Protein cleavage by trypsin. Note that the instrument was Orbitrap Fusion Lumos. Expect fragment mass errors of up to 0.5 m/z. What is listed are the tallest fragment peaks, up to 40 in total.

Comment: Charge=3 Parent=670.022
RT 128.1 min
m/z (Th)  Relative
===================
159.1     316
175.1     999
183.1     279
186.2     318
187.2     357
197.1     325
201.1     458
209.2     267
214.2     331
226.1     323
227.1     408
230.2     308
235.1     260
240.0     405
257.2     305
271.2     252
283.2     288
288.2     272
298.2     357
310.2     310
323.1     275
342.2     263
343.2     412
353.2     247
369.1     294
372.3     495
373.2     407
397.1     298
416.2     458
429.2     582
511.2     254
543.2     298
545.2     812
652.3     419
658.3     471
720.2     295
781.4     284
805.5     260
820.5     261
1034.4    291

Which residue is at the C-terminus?
Residue: arginine (R).

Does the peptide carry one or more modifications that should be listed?
None to report.

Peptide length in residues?
It contains 17 residues.

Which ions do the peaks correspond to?
y(1) +R at 175.1 | y(2) +L at 288.2 | y(3) +Q at 416.2 | y(4) +E at 545.2 | y(5) +L at 658.3 | y(6) +F at 805.5 | y(8) +ND at 1034.4 | y(2)-17 at 271.2 | b(3)-17 at 353.2 | a(3) at 342.2 | a(2) or b(4)^2+ at 214.2

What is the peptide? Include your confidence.
LKKGDGFDLNDFLEQLR
Estimated confidence: very high, 99%

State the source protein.
Signal recognition particle protein (ffh, P0AGD9), residues 323 to 339.

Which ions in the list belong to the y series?
y1, y2, y3, y4, y5, y6 and y8.